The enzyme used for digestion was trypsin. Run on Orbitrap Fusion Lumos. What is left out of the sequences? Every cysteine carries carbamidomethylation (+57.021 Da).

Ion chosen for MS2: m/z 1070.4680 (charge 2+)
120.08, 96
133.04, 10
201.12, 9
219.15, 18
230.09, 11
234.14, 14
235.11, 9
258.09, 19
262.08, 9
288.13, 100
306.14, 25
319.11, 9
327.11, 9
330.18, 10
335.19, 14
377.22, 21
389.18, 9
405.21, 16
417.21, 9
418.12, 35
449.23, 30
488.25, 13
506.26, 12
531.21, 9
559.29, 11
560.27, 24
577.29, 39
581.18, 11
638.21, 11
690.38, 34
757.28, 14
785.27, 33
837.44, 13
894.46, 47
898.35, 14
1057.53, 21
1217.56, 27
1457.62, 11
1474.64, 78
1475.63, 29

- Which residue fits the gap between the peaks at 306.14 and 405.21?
  Difference 99.07, in line with valine (V) (residue mass 99.07).

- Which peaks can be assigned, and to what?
  120.08: immonium F
133.04: immonium C(cam)
201.12: int(VT)
230.09: int(CP-CO)
234.14: y2
235.11: int(SF)
258.09: int(CP)
262.08: int(TC)
288.13: b3-H2O
306.14: b3
335.19: y3
377.22: a4
405.21: b4
418.12: int(CPC)
449.23: y4
488.25: b5-H2O
506.26: b5
559.29: y5-H2O
560.27: y5-NH3
577.29: y5
581.18: int(PCCY)
638.21: int(PCCYG)
690.38: y6
785.27: int(PCCYGF)
837.44: y7
894.46: y8
1057.53: y9
1217.56: y10
1457.62: y12-NH3
1474.64: y12

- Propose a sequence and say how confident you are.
  ASFVTCPCCYGFIQNTSK, probability 99%

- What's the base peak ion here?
  At m/z 288.13 the ion is b3-H2O, which denotes the first 3 residues (ASF), charge 1+ after loss of water.

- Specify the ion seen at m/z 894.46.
  The peak at m/z 894.46 belongs to y8, i.e. the last 8 residues (GFIQNTSK), charge 1+.